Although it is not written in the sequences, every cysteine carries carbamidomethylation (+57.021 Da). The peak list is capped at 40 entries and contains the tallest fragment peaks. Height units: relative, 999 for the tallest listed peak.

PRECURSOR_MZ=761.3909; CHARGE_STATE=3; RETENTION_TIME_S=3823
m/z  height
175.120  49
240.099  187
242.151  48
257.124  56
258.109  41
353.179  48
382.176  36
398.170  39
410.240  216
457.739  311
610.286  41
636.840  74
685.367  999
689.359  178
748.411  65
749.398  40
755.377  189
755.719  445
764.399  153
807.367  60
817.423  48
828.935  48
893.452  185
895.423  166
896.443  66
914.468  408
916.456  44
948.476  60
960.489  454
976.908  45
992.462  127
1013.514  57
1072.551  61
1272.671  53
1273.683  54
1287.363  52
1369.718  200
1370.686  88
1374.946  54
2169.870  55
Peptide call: QQLQEQSAPPSKPDGQLQFR
Reliability: 0.90
Chemical formula: C98H156N30O33
Theoretical neutral mass: 2281.1451 Da
Share of listed intensity explained: 66%
Backbone bonds with an ion: 7 of 19
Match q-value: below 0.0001
Protein: Nucleobindin-1 (Nucb1, Q02819)
Species: Mus musculus
Order taken from the database: L3-Q6, S7-A8, P10-K12, P13-D14, G15-F19
Peak labels:
m/z 175.12: y1
m/z 748.41: y6
m/z 960.49: y8
m/z 1272.67: y11
m/z 636.84: y11++
m/z 1369.72: y12
m/z 685.37: y12++
m/z 764.40: y14++
m/z 1013.51: y18++
m/z 257.12: b2
m/z 755.38: b6
m/z 948.48: y17-NH3++
m/z 240.10: b2-NH3
m/z 353.18: b3-NH3
m/z 610.29: b5-NH3
m/z 895.42: b8-H2O
m/z 755.72: parent-NH3+++
m/z 242.15: internal QL
m/z 258.11: internal QE
m/z 398.17: internal PDGQ
m/z 410.24: internal PPSK
m/z 1273.68: y11 isotope

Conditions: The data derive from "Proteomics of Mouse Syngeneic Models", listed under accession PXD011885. The analysed material came from Mus musculus. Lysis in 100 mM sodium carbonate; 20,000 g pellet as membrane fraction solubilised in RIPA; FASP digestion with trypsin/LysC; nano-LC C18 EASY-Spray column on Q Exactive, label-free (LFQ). Digest: trypsin. Which instrument and fragmentation? Q Exactive and HCD.